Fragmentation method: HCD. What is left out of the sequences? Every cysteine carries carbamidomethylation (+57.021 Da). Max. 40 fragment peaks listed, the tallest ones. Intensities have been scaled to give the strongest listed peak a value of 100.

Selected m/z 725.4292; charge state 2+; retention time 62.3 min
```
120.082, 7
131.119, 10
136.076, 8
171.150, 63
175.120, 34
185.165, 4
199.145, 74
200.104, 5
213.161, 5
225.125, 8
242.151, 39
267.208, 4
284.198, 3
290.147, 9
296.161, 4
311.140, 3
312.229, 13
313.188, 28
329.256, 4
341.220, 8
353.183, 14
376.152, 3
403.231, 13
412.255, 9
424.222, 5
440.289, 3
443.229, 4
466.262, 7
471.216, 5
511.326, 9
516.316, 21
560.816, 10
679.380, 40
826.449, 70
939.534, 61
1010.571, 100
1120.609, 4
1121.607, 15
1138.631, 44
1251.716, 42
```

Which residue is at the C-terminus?
R = arginine.

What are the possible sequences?
VVLQALFYLLDR
ID confidence: confident, 99%

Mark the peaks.
  1010.571 y8
  199.145 b2
  826.449 y6
  171.150 a2
  939.534 y7
  1138.631 y9
  1251.716 y10
  679.380 y5
  242.151 internal LQ
  175.120 y1
  313.188 internal LQA
  516.316 y4
  1121.607 y9-NH3
  312.229 b3
  403.231 y3
  560.816 y9-H2O++
  290.147 y2
  511.326 b5
  412.255 internal VLQA
  341.220 internal VLQ
  136.076 immonium Y
  120.082 immonium F
  213.161 internal VL
  200.104 internal QA
  424.222 internal LFY
  1120.609 y9-H2O
  185.165 internal VL-CO
  440.289 b4
  311.140 internal FY